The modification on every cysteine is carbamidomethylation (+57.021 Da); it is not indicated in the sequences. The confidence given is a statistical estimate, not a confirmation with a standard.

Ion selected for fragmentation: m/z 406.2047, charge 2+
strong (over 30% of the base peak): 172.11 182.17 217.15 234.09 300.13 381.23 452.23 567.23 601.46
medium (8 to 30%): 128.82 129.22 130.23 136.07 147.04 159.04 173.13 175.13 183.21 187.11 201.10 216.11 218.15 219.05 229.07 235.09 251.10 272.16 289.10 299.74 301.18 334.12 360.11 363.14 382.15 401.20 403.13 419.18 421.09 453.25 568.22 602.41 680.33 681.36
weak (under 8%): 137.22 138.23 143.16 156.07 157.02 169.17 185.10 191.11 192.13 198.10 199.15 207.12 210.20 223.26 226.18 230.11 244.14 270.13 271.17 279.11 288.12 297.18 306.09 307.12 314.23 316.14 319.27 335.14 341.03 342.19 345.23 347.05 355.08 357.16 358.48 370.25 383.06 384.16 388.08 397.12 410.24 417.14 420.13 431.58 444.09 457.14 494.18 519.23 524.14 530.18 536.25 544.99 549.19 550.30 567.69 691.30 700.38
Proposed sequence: MLDAFSK (prob. 99%)
Modified residues: none | Molecular formula: C36H58N8O11S | Error: +0.3 ppm | Matched intensity: 34% | Bond coverage: 6 of 6 | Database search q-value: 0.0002 | Taxon: Trichodesmium erythraeum | Order not fixed by the main ion series: none
Ions assigned: {"y2": 234.09, "a2": 217.15, "y5": 567.23, "y3": 381.23, "y4": 452.23, "y6": 680.33, "y2-H2O": 216.11, "y1": 147.04, "y4 13C": 453.25, "a4": 403.13, "y3-H2O": 363.14, "b3": 360.11, "b3-H2O": 342.19, "y5-H2O": 549.19}

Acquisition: This sample is of Trichodesmium erythraeum IMS101 origin. Sample details: strain: IMS101. Peptides were generated by digestion with trypsin. What were the spectra measured on? Orbitrap Fusion. Low-resolution MS/MS; allow 0.5 m/z on fragment masses.